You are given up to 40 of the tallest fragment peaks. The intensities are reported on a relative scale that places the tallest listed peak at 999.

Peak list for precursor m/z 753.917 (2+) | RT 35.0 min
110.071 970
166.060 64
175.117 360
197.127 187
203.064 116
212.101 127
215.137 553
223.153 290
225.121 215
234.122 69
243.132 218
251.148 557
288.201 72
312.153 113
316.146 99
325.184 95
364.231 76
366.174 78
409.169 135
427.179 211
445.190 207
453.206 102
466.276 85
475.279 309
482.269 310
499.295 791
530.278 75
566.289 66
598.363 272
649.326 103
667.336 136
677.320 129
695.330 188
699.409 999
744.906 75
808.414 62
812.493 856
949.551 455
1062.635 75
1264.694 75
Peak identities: 110.07: immonium H, 175.12: y1, 197.13: int(VP), 203.06: int(SD), 212.10: int(PN), 215.14: a2, 223.15: int(LH-CO), 225.12: b2-H2O, 243.13: b2, 251.15: int(LH), 288.20: y2, 312.15: b3-H2O, 316.15: int(LSD), 325.18: int(PNL), 364.23: int(LHL), 366.17: int(DLH), 427.18: b4-H2O, 445.19: b4, 453.21: int(SDLH), 466.28: y8-H2O 2+, 475.28: y8 2+, 482.27: y4-NH3, 499.30: y4, 598.36: y5, 667.34: a6, 677.32: b6-H2O, 695.33: b6, 699.41: y6, 744.91: prec-H2O 2+, 808.41: b7, 812.49: y7, 949.55: y8, 1062.64: y9, 1264.69: y11
Candidate peptides:
1. ELSDLHLTVPNLR, 99%
Mods: none | Molecular formula: C66H111N19O21 | Share of listed intensity explained: 95% | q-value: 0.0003

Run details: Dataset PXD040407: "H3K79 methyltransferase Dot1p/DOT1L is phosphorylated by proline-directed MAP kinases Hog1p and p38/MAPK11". Origin (species): Saccharomyces cerevisiae. Peptides analysed by nano-LC-MS/MS with HCD on an Orbitrap (Q Exactive). Recorded for this sample: material: purified Dot1p protein (gel band). Digestion of the proteins employed trypsin. Data acquired on Q Exactive HF.